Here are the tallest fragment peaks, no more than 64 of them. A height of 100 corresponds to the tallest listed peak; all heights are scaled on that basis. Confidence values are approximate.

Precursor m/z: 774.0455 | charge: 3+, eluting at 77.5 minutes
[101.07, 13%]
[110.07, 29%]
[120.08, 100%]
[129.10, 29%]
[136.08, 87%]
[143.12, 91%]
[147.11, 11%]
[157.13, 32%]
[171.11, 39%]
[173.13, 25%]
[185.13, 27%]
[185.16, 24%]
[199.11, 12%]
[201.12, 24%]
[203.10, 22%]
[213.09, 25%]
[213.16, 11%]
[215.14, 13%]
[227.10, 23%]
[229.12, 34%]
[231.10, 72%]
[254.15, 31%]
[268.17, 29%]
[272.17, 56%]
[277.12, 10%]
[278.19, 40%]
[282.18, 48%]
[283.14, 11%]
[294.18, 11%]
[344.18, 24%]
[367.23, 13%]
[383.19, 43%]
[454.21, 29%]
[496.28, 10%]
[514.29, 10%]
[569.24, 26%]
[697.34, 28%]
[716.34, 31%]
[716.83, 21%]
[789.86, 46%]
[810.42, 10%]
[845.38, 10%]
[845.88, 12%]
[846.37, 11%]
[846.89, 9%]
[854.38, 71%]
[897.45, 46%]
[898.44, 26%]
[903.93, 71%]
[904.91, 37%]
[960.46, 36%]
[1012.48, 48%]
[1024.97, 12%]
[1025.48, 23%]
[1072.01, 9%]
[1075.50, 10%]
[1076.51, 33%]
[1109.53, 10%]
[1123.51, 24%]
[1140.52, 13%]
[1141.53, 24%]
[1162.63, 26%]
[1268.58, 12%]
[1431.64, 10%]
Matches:
- GLTELVEFYQQN(+0.98)SLKDC(+57.02)FK: 0.99
PTMs: deamidation on N12 and carbamidomethylation on C17
Calculated mass: 2319.1093 Da
Mass error: +2.3 ppm
From protein: Proto-oncogene vav (VAV1, P15498)
Precursor neutral mass: 2319.115 Da
Annotation: imm. Q at 101.07, imm. F at 120.08, y1-H2O at 129.10, imm. Y at 136.08, a2 at 143.12, y1 at 147.11, b2 at 171.11, internal-SL-CO at 173.13, internal-LV-CO at 185.16, internal-SL at 201.12, internal-TE-CO at 203.10, internal-TE-H2O at 213.09, internal-LV at 213.16, internal-LT at 215.14, internal-VE at 229.12, internal-TE at 231.10, b3-H2O at 254.15, internal-EF at 277.12, y2 at 294.18, internal-LTE at 344.18, b4-H2O at 383.19, y3 at 454.21, b5-H2O at 496.28, b5 at 514.29, y4 at 569.24, y5 at 697.34, y11^2+ at 716.34, y12^2+ at 789.86, y6 at 810.42, y13-H2O^2+ at 845.38, y13-NH3^2+ at 845.88, y13^2+ at 854.38, y7 at 897.45, y14^2+ at 903.93, y15^2+ at 960.46, y8 at 1012.48, y16^2+ at 1024.97, y16^2+ M+1 at 1025.48, y17^2+ at 1075.50, y9-NH3 at 1123.51, y9 at 1140.52, y10 at 1268.58, y11 at 1431.64

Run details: The sample analysed here came from Homo sapiens. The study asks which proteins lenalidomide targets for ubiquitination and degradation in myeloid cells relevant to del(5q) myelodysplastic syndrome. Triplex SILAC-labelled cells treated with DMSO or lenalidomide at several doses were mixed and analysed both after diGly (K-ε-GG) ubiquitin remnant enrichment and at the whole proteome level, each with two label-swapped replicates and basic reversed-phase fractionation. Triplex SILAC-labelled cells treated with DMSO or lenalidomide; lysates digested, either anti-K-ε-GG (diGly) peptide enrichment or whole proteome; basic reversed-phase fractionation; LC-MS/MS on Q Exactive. Sample details: extract: diGly (K-epsilon-GG) ubiquitin remnant enrichment; method: triplex SILAC (light/medium/heavy), basic reversed-phase fractionation, Q Exactive; silac mix: light DMSO, medium lenalidomide 1 uM, heavy lenalidomide 10 uM; fraction: 7. Digested with trypsin. Ion dissociation was performed by HCD.